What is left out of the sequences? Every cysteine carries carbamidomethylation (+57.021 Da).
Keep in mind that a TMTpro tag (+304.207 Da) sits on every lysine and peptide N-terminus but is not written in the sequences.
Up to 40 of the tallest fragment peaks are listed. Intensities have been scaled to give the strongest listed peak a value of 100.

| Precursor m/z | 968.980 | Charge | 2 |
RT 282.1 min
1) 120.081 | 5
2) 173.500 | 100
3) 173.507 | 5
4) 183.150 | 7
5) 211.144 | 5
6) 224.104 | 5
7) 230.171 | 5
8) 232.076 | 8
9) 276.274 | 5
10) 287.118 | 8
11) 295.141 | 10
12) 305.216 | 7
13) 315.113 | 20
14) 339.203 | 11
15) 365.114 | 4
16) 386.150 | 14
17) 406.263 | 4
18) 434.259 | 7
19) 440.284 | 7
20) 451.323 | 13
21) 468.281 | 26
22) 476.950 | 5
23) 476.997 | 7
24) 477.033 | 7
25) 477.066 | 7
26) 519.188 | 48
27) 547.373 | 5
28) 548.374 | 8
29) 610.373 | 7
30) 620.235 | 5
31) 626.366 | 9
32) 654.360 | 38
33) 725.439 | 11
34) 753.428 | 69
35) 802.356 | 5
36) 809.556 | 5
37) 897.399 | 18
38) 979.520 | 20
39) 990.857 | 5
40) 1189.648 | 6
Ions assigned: 365.114 (y3), 519.188 (y5), 620.235 (y6), 468.281 (b1), 654.360 (b2), 753.428 (b3), 979.520 (b5), 1189.648 (b7), 440.284 (a1), 626.366 (a2), 725.439 (a3), 183.150 (int PL-CO), 211.144 (int PL), 232.076 (int CA), 315.113 (int PGC), 339.203 (int PLQ), 386.150 (int PGCA), 305.216 (whole tag)
Sequences that fit:
1. YWVPEPLQTPGCAD (near certain)
PTMs: only the fixed ones
Calculated mass: 1935.9361 Da
Share of listed intensity explained: 56%
Bond coverage: 8 of 13
Protein match: Mpv17-like protein 2 (Mpv17l2, Q8VIK2)
Observed mass: 1935.945 Da

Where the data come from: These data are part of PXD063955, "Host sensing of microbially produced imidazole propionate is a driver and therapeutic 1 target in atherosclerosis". Species: Mus musculus. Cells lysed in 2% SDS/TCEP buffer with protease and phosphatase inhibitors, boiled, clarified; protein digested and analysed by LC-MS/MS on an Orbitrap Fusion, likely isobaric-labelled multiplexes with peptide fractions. Proteins were subjected to digestion with trypsin. Fragmentation: HCD; instrument: Orbitrap Fusion.